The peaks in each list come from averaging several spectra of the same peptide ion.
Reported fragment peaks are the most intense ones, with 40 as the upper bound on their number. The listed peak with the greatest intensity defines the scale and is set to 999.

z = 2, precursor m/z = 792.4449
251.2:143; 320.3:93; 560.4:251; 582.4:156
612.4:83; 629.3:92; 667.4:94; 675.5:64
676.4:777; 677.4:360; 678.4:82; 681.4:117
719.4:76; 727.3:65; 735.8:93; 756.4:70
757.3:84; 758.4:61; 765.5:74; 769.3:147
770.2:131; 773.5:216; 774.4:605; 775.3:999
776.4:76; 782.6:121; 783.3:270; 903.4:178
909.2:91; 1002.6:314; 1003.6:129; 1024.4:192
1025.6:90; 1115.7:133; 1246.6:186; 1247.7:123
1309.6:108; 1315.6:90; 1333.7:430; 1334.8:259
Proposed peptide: LHSMIVDLDSVVKK
Conf.: 0.99
PTMs: none
Molecular formula: C70H122N18O21S
Explained intensity: 45%
Backbone bonds with an ion: 10 of 13
Organism: Rattus norvegicus
Explained peaks: [(560.4, "y5"), (675.5, "y6"), (903.4, "y8"), (1002.6, "y9"), (1115.7, "y10"), (1246.6, "y11"), (1333.7, "y12"), (667.4, "y12++"), (735.8, "y13++"), (251.2, "b2"), (582.4, "b5"), (681.4, "b6"), (1024.4, "b9"), (1309.6, "b12"), (719.4, "b13++"), (320.3, "b3-H2O"), (783.3, "precursor-H2O++"), (1003.6, "y9 M+1"), (1025.6, "b9 M+1"), (1247.7, "y11 M+1"), (1334.8, "y12 M+1")]

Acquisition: The sample analysed here came from Rattus norvegicus. Note that fragmentation was by CID. Fragment masses are of low resolution, good to about 0.5 m/z.